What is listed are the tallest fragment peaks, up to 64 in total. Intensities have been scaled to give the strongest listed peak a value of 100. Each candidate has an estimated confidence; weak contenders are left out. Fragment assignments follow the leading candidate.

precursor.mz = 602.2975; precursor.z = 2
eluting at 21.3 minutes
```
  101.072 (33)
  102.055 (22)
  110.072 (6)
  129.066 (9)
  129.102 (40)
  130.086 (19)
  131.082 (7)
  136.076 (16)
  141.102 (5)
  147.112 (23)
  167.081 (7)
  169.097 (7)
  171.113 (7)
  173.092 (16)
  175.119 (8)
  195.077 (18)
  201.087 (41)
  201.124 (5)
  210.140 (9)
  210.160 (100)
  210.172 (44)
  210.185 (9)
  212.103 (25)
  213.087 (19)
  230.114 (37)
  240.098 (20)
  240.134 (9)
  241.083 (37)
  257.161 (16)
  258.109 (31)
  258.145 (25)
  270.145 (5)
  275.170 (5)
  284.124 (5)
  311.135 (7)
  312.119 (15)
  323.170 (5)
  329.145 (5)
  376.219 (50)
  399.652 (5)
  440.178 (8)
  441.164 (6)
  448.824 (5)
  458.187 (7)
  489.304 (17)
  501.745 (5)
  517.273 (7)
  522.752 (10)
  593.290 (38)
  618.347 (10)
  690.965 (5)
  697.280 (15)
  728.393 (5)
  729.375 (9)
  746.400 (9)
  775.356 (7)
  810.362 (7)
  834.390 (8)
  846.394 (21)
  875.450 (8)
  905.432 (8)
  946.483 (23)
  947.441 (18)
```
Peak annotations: 147.112 -> y(1) +K | 275.170 -> y(2) +Q | 376.219 -> y(3) +T | 489.304 -> y(4) +L | 618.347 -> y(5) +E | 746.400 -> y(6) +Q | 875.450 -> y(7) +E | 946.483 -> y(8) +A | 258.109 -> b(2) +QE | 329.145 -> b(3) +A | 458.187 -> b(4) +E | 129.102 -> y(1)-H2O | 130.086 -> y(1)-NH3 | 257.161 -> y(2)-H2O | 258.145 -> y(2)-NH3 | 728.393 -> y(6)-H2O | 729.375 -> y(6)-NH3 | 240.098 -> b(2)-H2O | 241.083 -> b(2)-NH3 | 311.135 -> b(3)-H2O | 312.119 -> b(3)-NH3 | 440.178 -> b(4)-H2O | 441.164 -> b(4)-NH3 | 697.280 -> b(6)-H2O | 810.362 -> b(7)-H2O | 101.072 -> a(1) | 230.114 -> a(2) | 593.290 -> precursor-H2O^2 | 173.092 -> internal EA-CO | 201.087 -> internal EA | 102.055 -> imm E
Matches:
1. QEAEQELTQK (99%)
Modifications: none; Precursor error: +2.1 ppm; Bond coverage: 8 of 9; Neutral mass: 1202.580 Da; Order not fixed by the main ion series: Q1-E2

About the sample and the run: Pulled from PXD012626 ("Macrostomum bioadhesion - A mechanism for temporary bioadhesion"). organism=Macrostomum lignano. Sample conditions: strain: DV1; material: tail tissue; extract: deglycosylated. Digestion was done with trypsin. Spectra were recorded on Q Exactive using HCD fragmentation.